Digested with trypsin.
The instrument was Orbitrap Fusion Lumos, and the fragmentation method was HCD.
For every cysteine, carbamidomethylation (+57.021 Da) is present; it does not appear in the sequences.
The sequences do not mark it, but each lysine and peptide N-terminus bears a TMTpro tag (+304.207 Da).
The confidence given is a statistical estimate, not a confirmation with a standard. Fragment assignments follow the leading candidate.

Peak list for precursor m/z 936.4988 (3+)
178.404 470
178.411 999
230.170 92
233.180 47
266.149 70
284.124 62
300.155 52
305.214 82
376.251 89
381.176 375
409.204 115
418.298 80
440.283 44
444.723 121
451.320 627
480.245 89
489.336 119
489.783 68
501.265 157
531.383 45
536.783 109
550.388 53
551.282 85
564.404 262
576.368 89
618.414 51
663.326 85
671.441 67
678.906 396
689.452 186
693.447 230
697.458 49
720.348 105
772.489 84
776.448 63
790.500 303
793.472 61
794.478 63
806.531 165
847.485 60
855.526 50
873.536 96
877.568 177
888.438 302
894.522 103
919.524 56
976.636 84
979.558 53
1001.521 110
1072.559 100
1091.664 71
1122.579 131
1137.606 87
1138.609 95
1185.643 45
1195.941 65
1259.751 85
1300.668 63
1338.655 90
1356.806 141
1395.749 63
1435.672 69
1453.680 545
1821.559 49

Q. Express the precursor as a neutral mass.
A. Taking the proton mass 1.00728 off the m/z and then multiplying by 3 gives 2806.475 Da.

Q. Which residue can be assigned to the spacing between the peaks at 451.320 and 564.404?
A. Taking the difference yields 113.084, in agreement with leucine or isoleucine (L/I), residue mass 113.084.

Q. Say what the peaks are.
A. 300.155 (internal AID), 305.214 (tag ion), 451.320 (y1), 564.404 (y2), 663.326 (b4), 720.348 (b5), 776.448 (y4-17), 793.472 (y4), 888.438 (b7), 894.522 (y5), 1001.521 (b8), 1072.559 (b9), 1137.606 (y7), 1138.609 (y7+i), 1185.643 (b10), 1300.668 (b11), 1395.749 (b12-18)

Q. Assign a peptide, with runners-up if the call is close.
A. GGEDGPAIAIDLSGINETNDLK - 0.99

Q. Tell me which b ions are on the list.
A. b4, b5, b7, b8, b9, b10 and b11.

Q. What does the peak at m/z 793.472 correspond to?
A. The peak at m/z 793.472 is the ion y4, which here means the last 4 residues (NDLK), charge 1+.